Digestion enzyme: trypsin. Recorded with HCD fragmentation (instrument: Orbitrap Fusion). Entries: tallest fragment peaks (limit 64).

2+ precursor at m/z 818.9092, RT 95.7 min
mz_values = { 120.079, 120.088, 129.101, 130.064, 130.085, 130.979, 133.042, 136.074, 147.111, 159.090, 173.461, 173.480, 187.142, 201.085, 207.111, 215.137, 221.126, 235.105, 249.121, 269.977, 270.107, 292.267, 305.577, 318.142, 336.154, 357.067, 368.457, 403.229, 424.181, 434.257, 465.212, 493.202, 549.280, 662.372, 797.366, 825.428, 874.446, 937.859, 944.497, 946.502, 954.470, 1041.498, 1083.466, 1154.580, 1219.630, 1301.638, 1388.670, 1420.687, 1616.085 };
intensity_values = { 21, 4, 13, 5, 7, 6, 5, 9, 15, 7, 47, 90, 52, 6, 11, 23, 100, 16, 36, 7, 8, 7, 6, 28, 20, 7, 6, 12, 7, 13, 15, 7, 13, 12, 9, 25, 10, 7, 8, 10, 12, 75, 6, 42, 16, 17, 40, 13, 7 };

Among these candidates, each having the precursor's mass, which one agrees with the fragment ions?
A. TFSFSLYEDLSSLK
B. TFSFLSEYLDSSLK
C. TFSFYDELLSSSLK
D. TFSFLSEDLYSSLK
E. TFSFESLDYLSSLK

B: TFSFLSEYLDSSLK.

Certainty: 0.99
Ion assignments:
- 221.126: a2
- 1041.498: y9
- 1154.580: y10
- 1388.670: y12
- 249.121: b2
- 318.142: b3-H2O
- 825.428: y7
- 120.079: imm. F
- 336.154: b3
- 1301.638: y11
- 235.105: internal FS
- 147.111: y1
- 465.212: b4-H2O
- 549.280: y5
- 129.101: y1-H2O
- 434.257: y4
- 954.470: y8
- 662.372: y6
- 207.111: internal FS-CO
- 136.074: imm. Y
- 130.085: y1-NH3